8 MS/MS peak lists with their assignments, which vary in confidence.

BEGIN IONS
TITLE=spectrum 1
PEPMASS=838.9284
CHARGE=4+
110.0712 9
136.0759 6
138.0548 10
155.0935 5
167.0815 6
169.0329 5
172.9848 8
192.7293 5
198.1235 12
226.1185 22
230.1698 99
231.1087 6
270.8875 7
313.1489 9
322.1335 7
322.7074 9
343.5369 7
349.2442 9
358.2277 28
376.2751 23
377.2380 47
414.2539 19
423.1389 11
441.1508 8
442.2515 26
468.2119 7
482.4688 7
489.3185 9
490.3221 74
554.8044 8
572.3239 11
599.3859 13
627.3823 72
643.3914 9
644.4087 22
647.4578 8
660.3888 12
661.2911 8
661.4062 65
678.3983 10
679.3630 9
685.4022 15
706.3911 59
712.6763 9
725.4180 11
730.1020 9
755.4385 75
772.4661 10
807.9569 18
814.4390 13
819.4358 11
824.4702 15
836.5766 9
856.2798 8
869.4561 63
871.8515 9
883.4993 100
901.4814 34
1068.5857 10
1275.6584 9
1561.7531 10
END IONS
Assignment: (tmt)-QVDLESNPQNRS(ph)PESRPSVVYPSTK(tmt), probability 70% or (tmt)-QVDLESNPQNRSPES(ph)RPSVVYPSTK(tmt), probability 5% or (tmt)-QVDLESNPQNRSPESRPS(ph)VVYPSTK(tmt), probability 5%
From protein: Probable helicase with zinc finger domain (HELZ, P42694) | Organism: Homo sapiens
Fragment annotation for the first candidate: 136.08 -> imm(Y); 230.17 -> whole tag; 358.23 -> b1; 376.28 -> y1; 572.32 -> b3; 643.39 -> y4-H2O; 661.41 -> y4; 685.40 -> b4; 725.42 -> y11++; 824.47 -> y5; 901.48 -> b6

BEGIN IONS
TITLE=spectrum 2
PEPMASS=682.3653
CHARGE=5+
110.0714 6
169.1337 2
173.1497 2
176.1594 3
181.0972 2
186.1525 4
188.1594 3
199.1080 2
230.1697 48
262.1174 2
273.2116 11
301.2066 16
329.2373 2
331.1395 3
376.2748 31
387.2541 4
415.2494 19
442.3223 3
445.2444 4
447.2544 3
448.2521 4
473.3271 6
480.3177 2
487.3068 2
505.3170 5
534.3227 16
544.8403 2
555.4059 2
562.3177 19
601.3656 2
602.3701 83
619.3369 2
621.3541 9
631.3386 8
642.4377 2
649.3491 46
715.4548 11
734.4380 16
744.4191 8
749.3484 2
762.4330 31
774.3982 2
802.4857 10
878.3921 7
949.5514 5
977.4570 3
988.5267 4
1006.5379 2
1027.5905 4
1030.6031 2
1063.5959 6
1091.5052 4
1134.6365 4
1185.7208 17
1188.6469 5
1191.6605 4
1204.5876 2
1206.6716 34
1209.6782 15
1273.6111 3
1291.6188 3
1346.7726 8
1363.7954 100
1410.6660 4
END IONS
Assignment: (tmt)-DTSSEEVNLSHIVPC(cam)EPVPEEK(tmt)PK(tmt), probability 90%
Explained intensity: 20% | From protein: Spartin (SPART, Q8N0X7) | Organism: Homo sapiens
Fragment annotation: 110.07 -> imm(H); 230.17 -> whole tag; 376.27 -> y1; 473.33 -> y2; 480.32 -> y4++; 544.84 -> y5++; 749.35 -> b5; 878.39 -> b6; 977.46 -> b7; 1091.51 -> b8; 1185.72 -> y6; 1204.59 -> b9; 1273.61 -> b10-H2O; 1291.62 -> b10; 1410.67 -> b11-H2O

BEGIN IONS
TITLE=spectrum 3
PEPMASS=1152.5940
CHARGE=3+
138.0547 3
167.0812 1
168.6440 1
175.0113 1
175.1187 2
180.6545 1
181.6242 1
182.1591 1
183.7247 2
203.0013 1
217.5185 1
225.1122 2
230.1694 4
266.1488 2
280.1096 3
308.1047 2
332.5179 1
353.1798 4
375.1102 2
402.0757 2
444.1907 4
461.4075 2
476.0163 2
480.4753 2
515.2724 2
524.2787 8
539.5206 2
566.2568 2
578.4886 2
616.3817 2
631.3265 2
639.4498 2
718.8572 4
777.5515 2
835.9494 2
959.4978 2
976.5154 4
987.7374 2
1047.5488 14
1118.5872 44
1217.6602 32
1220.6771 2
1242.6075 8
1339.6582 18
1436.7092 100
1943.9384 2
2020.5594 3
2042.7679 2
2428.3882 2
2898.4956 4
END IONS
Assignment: (tmt)-VLSSSGSEAAVPSVC(cam)FLVPPPNQEAQEAVTR, probability 90%
Explained intensity: 77% | From protein: Plectin (PLEC, Q15149) | Organism: Homo sapiens
Fragment annotation: 175.12 -> y1; 230.17 -> whole tag; 280.11 -> internal-C(cam)F-CO; 308.10 -> internal-C(cam)F; 444.19 -> internal-PSVC(cam); 566.26 -> internal-PPNQE; 616.38 -> b4; 718.86 -> y13++; 976.52 -> b8; 1047.55 -> b9; 1118.59 -> b10; 1217.66 -> b11; 1242.61 -> y11; 1339.66 -> y12; 1436.71 -> y13

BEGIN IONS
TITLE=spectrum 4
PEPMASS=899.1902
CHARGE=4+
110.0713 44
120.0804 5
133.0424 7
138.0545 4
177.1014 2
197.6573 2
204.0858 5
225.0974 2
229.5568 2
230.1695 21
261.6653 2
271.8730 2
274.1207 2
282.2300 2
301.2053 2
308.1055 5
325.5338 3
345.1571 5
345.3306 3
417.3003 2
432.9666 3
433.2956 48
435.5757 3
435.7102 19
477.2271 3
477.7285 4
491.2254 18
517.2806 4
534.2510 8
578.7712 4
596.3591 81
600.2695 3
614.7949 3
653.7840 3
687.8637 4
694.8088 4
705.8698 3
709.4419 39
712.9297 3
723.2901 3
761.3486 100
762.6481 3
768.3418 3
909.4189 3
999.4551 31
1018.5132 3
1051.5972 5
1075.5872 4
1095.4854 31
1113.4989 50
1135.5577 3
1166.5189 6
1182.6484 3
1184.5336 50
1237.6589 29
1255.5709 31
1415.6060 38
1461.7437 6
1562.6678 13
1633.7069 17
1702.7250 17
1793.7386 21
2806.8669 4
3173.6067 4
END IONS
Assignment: (tmt)-ASEEDHTNAAC(cam)FAC(cam)ILLSHGEENVIYGK(tmt), probability 99%
Explained intensity: 83% | From protein: Caspase-7 (CASP7, P55210) | Organism: Homo sapiens
Fragment annotation: 110.07 -> imm(H); 120.08 -> imm(F); 133.04 -> imm(C(cam)); 225.10 -> internal-SH; 230.17 -> whole tag; 274.12 -> internal-C(cam)I; 301.21 -> b1; 308.11 -> internal-C(cam)F; 345.16 -> internal-AC(cam)I; 433.30 -> y2; 491.23 -> b7-H2O++; 517.28 -> b3; 596.36 -> y3; 687.86 -> y10++; 709.44 -> y4; 761.35 -> b5; 999.46 -> b7; 1051.60 -> y7; 1095.49 -> b8-H2O; 1113.50 -> b8; 1166.52 -> b9-H2O; 1184.53 -> b9; 1237.66 -> y9; 1255.57 -> b10; 1415.61 -> b11; 1461.74 -> y11; 1562.67 -> b12; 1633.71 -> b13; 1793.74 -> b14

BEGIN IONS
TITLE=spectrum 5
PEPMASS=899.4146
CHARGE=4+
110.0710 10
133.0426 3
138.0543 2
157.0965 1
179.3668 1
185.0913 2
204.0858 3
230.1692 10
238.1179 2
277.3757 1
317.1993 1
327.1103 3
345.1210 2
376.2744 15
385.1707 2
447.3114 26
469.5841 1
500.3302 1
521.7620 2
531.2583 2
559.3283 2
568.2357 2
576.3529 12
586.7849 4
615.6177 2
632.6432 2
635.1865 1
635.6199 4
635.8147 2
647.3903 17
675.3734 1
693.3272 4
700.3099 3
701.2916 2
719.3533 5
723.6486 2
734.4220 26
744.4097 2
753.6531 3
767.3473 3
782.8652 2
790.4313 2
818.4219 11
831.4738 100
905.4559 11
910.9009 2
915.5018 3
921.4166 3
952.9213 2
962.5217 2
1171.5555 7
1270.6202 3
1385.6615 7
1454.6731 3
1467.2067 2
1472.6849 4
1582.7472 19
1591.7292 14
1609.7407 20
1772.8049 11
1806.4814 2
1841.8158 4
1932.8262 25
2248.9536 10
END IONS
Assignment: (tmt)-SLEC(cam)VSHEVDSHYC(cam)PSC(cam)LENMPSAEAK(tmt), probability 99%
Explained intensity: 80% | From protein: Dynactin subunit 4 (DCTN4, Q9UJW0) | Organism: Homo sapiens
Fragment annotation: 110.07 -> imm(H); 133.04 -> imm(C(cam)); 157.10 -> internal-PS-CO; 185.09 -> internal-PS; 230.17 -> whole tag; 317.20 -> b1; 327.11 -> internal-C(cam)PS-H2O; 345.12 -> internal-C(cam)PS; 376.27 -> y1; 385.17 -> internal-PSAE; 447.31 -> y2; 521.76 -> b7++; 559.33 -> b3; 576.35 -> y3; 635.81 -> b9++; 647.39 -> y4; 693.33 -> b10++; 701.29 -> internal-PSC(cam)LEN; 719.35 -> b4; 734.42 -> y5; 790.43 -> a5; 818.42 -> b5; 831.47 -> y6; 905.46 -> b6; 962.52 -> y7; 1171.56 -> b8; 1270.62 -> b9; 1385.66 -> b10; 1454.67 -> b11-H2O; 1472.68 -> b11; 1591.73 -> b12-H2O; 1609.74 -> b12; 1772.80 -> b13; 1932.83 -> b14

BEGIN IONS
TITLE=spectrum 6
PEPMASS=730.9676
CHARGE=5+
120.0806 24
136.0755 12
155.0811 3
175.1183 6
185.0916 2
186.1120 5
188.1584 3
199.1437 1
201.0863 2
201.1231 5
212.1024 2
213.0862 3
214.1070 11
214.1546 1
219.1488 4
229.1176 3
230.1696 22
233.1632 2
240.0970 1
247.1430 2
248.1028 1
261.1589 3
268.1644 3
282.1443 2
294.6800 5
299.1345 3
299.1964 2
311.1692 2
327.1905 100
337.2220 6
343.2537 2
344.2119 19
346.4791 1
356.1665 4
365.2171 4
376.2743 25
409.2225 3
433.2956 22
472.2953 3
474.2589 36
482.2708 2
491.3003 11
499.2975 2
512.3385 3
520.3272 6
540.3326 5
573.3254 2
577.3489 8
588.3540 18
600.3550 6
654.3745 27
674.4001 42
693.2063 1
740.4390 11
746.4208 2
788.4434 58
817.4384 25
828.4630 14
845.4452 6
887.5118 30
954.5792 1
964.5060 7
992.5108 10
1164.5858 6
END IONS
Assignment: (tmt)-NPVNYFAEVEQIAFDPSNM(ox)PPGIEASPDK(tmt), probability 90%
Explained intensity: 34% | From protein: Catalase (CAT, P04040) | Organism: Homo sapiens
Fragment annotation: 120.08 -> imm(F); 136.08 -> imm(Y); 230.17 -> whole tag; 268.16 -> internal-PGI; 294.68 -> y3++; 299.13 -> internal-PSN; 311.17 -> internal-PVN; 344.21 -> b1; 365.22 -> internal-PPGI; 376.27 -> y1; 491.30 -> y2; 512.34 -> a3; 540.33 -> b3; 588.35 -> y3; 654.37 -> b4; 746.42 -> y5; 817.44 -> b5; 964.51 -> b6; 1164.59 -> b8

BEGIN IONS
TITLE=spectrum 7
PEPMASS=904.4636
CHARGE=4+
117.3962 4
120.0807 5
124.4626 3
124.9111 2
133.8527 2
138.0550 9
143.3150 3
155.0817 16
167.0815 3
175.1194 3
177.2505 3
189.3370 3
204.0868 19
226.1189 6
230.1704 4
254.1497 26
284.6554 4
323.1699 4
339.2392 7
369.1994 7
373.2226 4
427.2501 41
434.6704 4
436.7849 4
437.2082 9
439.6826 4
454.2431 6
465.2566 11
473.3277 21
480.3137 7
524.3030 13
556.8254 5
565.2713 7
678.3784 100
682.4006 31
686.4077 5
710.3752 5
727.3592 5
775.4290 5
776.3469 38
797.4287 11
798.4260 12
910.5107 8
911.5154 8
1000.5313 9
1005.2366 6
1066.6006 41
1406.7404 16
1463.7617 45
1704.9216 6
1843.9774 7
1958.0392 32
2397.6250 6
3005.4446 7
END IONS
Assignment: (tmt)-AGS(ph)PPGPPGAGGQLGFPGVLQGPQDGVIDLTVGHR, probability 90%
Explained intensity: 64% | From protein: Sine oculis-binding protein homolog (SOBP, A7XYQ1) | Organism: Homo sapiens
Fragment annotation: 120.08 -> imm(F); 155.08 -> internal-PG; 175.12 -> y1; 226.12 -> internal-PQ; 230.17 -> whole tag; 254.15 -> internal-PGV; 323.17 -> internal-PPGA; 369.20 -> y3; 427.25 -> b3-H3PO4; 524.30 -> b4-H3PO4; 678.38 -> b6-H3PO4; 682.40 -> y6; 775.43 -> b7-H3PO4; 797.43 -> y7; 910.51 -> y8; 911.52 -> y8 isotope; 1066.60 -> y10; 1406.74 -> y13; 1463.76 -> y14; 1843.98 -> y18-NH3; 1958.04 -> y19

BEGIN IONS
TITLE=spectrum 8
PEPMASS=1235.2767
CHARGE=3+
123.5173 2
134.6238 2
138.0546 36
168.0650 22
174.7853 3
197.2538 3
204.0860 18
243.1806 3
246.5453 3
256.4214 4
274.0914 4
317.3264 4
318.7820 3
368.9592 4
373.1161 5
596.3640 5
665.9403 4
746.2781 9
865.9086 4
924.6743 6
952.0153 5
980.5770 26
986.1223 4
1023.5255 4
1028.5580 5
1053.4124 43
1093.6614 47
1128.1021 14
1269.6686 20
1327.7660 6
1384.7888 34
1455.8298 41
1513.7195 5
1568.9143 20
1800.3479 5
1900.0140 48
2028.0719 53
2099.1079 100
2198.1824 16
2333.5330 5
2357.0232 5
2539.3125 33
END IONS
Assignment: (tmt)-K(tmt)YTELPHGAISEDQAVGPADIPC(cam)DSTGQTST, probability 90%
Explained intensity: 69% | From protein: dCTP pyrophosphatase 1 (DCTPP1, Q9H773) | Organism: Homo sapiens
Fragment annotation: 373.12 -> internal-PC(cam)D; 980.58 -> b4; 1053.41 -> y10; 1093.66 -> b5; 1128.10 -> b17++; 1269.67 -> b20++; 1327.77 -> b7; 1384.79 -> b8; 1455.83 -> b9; 1568.91 -> b10; 1900.01 -> b13; 2028.07 -> b14; 2099.11 -> b15; 2198.18 -> b16

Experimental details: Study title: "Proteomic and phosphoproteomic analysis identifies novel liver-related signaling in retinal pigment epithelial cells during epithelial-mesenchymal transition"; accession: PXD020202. Sample organism: Homo sapiens. Protease: trypsin. Instrument of acquisition: Q Exactive. The software merged each recognised isotope cluster into one peak at charge 1.